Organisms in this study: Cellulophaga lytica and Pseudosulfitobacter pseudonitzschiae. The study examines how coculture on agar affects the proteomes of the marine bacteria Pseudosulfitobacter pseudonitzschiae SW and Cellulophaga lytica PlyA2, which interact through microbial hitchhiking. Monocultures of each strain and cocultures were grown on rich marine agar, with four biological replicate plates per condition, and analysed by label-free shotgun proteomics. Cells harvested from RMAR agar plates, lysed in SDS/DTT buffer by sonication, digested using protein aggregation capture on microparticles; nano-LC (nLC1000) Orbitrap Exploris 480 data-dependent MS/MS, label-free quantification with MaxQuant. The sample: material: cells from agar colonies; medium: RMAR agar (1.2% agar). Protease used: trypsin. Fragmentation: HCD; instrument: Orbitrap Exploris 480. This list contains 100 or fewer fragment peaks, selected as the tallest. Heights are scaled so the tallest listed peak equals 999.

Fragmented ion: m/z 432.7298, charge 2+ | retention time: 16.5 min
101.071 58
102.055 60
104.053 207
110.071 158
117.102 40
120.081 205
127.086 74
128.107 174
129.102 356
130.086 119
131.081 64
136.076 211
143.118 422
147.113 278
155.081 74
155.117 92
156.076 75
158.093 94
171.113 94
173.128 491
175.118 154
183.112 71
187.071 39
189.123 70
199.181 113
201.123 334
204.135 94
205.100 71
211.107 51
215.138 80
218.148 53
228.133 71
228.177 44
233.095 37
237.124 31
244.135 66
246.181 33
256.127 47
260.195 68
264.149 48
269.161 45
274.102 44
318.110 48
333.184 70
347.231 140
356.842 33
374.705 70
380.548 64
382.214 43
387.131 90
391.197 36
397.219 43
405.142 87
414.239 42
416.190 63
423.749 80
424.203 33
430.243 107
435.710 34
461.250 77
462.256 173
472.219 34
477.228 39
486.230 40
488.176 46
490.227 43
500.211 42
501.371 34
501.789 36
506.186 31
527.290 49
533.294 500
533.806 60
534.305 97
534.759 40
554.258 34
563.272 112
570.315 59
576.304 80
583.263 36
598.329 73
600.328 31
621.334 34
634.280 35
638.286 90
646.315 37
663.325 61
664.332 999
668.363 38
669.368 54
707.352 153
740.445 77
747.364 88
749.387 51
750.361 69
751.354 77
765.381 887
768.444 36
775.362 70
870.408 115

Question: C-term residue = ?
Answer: It is lysine (K).

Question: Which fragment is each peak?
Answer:
imm(M): 104.053
y1-H2O: 129.102
y1-NH3: 130.086
y1: 147.113
a2: 173.128
b2-H2O: 183.112
int. AD: 187.071
b2: 201.123
int. TM-CO: 205.100
int. TM: 233.095
y2: 260.195
int. ADS: 274.102
int. MAD: 318.110
y3: 347.231
int. MADS: 405.142
y4: 462.256
b5-H2O: 500.211
y5: 533.294
y6: 664.332
y7-H2O: 747.364
y7: 765.381

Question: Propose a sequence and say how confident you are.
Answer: VTMADSIK [99%]

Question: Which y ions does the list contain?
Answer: y1, y2, y3, y4, y5, y6 and y7.